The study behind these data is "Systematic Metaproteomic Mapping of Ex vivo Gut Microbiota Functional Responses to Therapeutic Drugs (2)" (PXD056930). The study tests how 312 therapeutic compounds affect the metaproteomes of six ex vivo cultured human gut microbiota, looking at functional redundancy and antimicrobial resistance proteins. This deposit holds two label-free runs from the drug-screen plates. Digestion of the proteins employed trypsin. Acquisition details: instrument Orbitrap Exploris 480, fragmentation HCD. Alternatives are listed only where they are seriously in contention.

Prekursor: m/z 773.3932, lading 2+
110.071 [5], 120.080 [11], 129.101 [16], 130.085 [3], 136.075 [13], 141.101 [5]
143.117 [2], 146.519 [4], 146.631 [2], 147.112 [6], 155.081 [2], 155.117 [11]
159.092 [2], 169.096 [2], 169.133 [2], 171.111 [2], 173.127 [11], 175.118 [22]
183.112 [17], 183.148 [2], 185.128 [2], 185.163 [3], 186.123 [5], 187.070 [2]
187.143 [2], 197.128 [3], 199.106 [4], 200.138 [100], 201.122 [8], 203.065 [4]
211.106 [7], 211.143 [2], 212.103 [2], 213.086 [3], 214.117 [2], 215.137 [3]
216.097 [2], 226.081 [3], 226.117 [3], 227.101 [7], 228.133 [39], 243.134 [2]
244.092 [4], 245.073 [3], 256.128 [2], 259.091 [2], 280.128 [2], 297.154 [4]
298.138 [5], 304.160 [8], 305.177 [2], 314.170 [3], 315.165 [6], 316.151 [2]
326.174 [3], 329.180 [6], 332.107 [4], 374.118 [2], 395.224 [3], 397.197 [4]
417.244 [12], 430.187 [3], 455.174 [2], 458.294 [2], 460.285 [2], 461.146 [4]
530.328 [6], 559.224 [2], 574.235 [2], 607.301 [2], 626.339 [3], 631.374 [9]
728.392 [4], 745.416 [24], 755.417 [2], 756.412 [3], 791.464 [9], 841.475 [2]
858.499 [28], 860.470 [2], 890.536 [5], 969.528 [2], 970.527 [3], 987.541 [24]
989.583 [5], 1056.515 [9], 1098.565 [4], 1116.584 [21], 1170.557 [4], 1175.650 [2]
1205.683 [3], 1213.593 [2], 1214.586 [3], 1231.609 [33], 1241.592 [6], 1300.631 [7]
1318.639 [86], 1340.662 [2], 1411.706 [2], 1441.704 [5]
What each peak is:
m/z 200.138: a2
m/z 1318.639: y11
m/z 228.133: b2
m/z 1231.609: y10
m/z 858.499: y7
m/z 987.541: y8
m/z 745.416: y6
m/z 175.118: y1
m/z 1116.584: y9
m/z 417.244: y3
m/z 631.374: y5
m/z 304.160: y2
m/z 211.106: b2-NH3
m/z 1300.631: y11-H2O
m/z 315.165: b3
m/z 530.328: y4
m/z 298.138: b3-NH3
m/z 203.065: int. SD
m/z 1098.565: y9-H2O
m/z 728.392: y6-NH3
m/z 297.154: b3-H2O
m/z 332.107: int. SDE
m/z 461.146: int. SDEE
m/z 245.073: int. DE
m/z 215.137: int. TI
m/z 197.128: int. TI-H2O
m/z 970.527: y8-H2O M+1
m/z 430.187: b4
m/z 1214.586: y10-NH3
m/z 259.091: int. EE
m/z 969.528: y8-H2O
m/z 841.475: y7-NH3
m/z 1213.593: y10-H2O
m/z 243.134: int. EL
m/z 607.301: y10-H2O^2+
m/z 216.097: int. NT
m/z 374.118: int. DEE
m/z 316.151: int. LSD
m/z 187.143: int. TI-CO
Assignment: NLSDEELNTIIER, very strong, 99%
PTMs: none
Molecular formula: C64H108N18O26
Precursor error: +2.3 ppm
Explained intensity: 65%
Bonds covered: 11 of 12
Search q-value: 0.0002
Residues whose order the peaks leave open: N1-L2
Apparently also in the isolation window: TVQIAAPEVAVANPAFDVTHNR, 3+, precursor 774.07. Ions: b2 201.122, b3 329.180, y9 1056.515, y10 1170.557, y11 1241.592, y12 1340.662, y13 1411.706